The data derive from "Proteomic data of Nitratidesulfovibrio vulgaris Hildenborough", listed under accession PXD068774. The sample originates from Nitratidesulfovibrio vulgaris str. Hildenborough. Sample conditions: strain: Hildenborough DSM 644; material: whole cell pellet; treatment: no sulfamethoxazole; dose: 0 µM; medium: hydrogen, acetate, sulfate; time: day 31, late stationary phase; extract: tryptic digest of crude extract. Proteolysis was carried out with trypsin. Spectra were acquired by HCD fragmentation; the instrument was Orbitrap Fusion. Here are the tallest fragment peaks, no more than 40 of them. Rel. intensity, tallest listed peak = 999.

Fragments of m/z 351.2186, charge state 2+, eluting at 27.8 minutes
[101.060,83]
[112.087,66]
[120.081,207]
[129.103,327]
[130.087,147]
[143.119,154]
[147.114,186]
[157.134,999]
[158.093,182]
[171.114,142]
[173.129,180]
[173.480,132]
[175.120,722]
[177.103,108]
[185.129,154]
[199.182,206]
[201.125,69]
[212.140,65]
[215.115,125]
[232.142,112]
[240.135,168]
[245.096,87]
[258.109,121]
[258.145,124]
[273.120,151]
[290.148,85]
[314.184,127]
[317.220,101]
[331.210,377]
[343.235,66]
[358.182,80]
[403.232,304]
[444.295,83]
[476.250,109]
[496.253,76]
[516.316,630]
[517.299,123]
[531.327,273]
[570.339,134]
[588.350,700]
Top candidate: LGSIVGR
Match confidence: likely, 75%
Also possible: IGSLVGR, long shot, 20%
The sequence fits with Ile and with Leu.
Peaks accounted for under the best match: y1 at 175.120; y6 at 588.350; y3 at 331.210; y5 at 531.327; y1-NH3 at 158.093; int SI-CO at 173.129; b3-H2O at 240.135; a2 at 143.119; b2 at 171.114; y6-H2O at 570.339; y3-NH3 at 314.184; y2-NH3 at 215.115; b3 at 258.145; y2 at 232.142; y4 at 444.295; int SI at 201.125; R-NH3 immonium at 112.087